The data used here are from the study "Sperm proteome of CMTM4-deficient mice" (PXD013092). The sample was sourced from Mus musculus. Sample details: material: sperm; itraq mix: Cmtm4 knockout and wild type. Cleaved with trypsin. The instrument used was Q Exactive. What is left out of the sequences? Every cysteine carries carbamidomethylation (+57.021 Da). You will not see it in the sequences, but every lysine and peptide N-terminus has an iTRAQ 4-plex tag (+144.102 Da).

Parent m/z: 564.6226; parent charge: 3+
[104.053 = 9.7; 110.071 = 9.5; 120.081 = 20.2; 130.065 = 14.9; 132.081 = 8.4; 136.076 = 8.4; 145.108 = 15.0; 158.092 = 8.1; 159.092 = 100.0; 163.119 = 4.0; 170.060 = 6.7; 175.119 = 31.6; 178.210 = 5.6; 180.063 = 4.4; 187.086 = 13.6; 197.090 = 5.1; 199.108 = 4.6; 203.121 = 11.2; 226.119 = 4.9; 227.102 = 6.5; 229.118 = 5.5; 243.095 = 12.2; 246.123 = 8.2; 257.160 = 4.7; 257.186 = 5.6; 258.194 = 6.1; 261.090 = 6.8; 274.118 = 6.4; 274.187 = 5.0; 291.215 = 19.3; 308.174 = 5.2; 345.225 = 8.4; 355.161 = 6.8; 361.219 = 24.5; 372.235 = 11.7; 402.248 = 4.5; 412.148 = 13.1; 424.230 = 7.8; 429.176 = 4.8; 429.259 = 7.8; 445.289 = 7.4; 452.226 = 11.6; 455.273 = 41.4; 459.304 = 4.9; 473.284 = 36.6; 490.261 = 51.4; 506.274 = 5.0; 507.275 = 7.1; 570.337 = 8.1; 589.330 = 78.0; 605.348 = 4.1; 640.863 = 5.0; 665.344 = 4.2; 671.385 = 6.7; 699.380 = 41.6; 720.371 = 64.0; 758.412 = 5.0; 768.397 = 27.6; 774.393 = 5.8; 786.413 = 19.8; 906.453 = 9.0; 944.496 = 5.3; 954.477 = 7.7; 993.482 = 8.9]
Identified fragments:
ion	m/z
y1	175.119
y2	274.187
y3	361.219
y4	490.261
y5	589.330
y6	720.371
y7	906.453
y8	993.482
b1	258.194
b2	372.235
b3	473.284
b4	570.337
b5	699.380
b6	786.413
y1-NH3	158.092
y2-NH3	257.160
b3-H2O	455.273
b6-H2O	768.397
b7-H2O	954.477
a3	445.289
a5	671.385
a6	758.412
int TP	199.108
int PE	227.102
int VE	229.118
int SW-CO	246.123
int SW	274.118
immonium M	104.053
immonium W	159.092
tag ion	145.108
Putative peptide: LNTPESWMVESVR
P(correct): 0.99
Molecular formula: C71[13C]3H118N19[15N]O23S; Monoisotopic mass: 1690.8470 Da; Mass error: -0.6 ppm; Cleavages seen: 12 of 12; Specificity: one end was not made by the enzyme; Stretches of unproven order: none